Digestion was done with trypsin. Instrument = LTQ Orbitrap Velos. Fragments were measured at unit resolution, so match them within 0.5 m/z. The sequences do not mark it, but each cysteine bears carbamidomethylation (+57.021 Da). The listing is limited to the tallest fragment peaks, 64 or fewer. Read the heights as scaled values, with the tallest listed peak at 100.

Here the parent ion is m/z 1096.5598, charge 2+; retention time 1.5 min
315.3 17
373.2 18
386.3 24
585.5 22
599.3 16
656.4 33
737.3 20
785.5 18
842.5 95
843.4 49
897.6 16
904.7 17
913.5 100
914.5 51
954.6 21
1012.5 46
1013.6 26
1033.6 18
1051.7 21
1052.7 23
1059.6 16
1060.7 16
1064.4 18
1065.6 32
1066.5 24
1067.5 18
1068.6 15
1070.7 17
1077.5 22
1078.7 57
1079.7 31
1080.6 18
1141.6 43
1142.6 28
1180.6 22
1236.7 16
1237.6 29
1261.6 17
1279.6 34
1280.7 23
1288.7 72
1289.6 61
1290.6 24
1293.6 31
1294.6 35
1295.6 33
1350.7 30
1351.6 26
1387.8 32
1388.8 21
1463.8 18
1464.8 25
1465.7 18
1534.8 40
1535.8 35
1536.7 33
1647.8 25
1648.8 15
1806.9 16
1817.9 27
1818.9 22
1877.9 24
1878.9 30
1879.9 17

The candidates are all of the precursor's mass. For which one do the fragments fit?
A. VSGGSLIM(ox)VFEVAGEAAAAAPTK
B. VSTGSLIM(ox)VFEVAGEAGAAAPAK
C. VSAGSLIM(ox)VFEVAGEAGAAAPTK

Answer: B
b and y ions that find a matching peak: 0 for A, 21 for B and 2 for C.

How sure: secure
Marked peaks:
y(3) 315.3
y(4) 386.3
y(7) 585.5
y(8) 656.4
y(9) 785.5
y(10) 842.5
y(10) isotope 843.4
b(9) 904.7
y(11) 913.5
y(11) isotope 914.5
y(12) 1012.5
y(12) isotope 1013.6
b(10)-H2O 1033.6
b(10) 1051.7
y(13) 1141.6
y(13) isotope 1142.6
b(11) 1180.6
b(12)-H2O 1261.6
b(12) 1279.6
b(12) isotope 1280.7
y(14) 1288.7
y(14) isotope 1289.6
b(13) 1350.7
b(13) isotope 1351.6
y(15) 1387.8
y(15) isotope 1388.8
y(16) 1534.8
y(16) isotope 1535.8
y(17) 1647.8
y(17) isotope 1648.8
b(19) 1806.9
b(20) 1877.9
b(20) isotope 1878.9